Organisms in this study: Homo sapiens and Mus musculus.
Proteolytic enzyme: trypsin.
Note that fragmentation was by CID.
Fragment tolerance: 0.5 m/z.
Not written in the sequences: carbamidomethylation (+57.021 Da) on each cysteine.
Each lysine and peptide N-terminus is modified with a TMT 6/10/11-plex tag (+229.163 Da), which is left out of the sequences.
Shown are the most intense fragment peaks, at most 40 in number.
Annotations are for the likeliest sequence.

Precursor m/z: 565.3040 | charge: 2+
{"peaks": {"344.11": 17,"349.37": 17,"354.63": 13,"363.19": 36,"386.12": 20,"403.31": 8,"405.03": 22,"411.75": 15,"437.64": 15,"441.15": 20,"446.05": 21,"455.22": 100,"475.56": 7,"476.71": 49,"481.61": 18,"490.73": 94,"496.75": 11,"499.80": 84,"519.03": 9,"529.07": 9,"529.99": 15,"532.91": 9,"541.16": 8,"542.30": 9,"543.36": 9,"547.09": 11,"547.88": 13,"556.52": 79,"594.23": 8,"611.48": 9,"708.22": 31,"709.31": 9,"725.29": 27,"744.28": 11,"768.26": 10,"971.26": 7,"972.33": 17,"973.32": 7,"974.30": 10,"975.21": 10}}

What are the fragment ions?
y4 (405.03), y5 +N (519.03), y7 +PQ (744.28), b1 +R (386.12), b3 +PQ (611.48), b4 +N (725.29), b4++ (363.19), b7++ +PSA (490.73), b3-NH3 (594.23), b4-NH3 (708.22), a2 (455.22), precursor-H2O++ (556.52), b4-NH3 M+1 (709.31)

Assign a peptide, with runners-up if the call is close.
RPQNPSAM (confidence 99%)

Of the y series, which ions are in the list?
y4, y5 and y7.

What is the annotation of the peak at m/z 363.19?
Ion: b4++. m/z: 363.19. Corresponds to the first 4 residues (RPQN), charge 2+.

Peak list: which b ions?
b1, b3, b4 and b7.

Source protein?
Isoform 4 of Signal peptide peptidase (HM13, Q8TCT9-4, Homo sapiens), residues 387 to 394 (other genes whose proteins hold it: 1).